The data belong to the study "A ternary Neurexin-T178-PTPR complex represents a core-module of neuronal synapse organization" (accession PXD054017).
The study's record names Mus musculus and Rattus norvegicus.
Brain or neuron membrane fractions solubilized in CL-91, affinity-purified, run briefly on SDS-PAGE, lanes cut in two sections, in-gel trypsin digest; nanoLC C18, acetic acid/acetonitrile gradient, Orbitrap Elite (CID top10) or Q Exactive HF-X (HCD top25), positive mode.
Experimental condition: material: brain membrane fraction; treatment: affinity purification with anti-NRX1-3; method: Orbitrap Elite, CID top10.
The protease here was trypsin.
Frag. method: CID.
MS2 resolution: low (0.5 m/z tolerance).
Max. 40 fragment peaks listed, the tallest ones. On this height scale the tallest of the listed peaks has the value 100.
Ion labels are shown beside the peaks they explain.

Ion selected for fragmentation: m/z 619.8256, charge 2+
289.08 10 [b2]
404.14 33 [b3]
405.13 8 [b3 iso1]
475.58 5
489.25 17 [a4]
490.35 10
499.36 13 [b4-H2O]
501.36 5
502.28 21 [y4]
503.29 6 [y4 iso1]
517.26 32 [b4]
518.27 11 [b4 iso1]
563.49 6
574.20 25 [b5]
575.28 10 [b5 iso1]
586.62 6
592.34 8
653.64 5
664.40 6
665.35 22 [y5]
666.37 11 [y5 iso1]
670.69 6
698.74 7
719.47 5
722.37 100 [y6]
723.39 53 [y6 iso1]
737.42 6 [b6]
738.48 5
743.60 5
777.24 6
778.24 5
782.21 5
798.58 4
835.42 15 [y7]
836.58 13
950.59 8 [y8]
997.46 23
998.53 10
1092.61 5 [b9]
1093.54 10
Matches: {"[+27.9949]-FLDIGYNQLK": "85%", "other": "15%"}
Calculated monoisotopic mass: 1237.6343 Da
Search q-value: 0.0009
Measured neutral mass: 1237.637 Da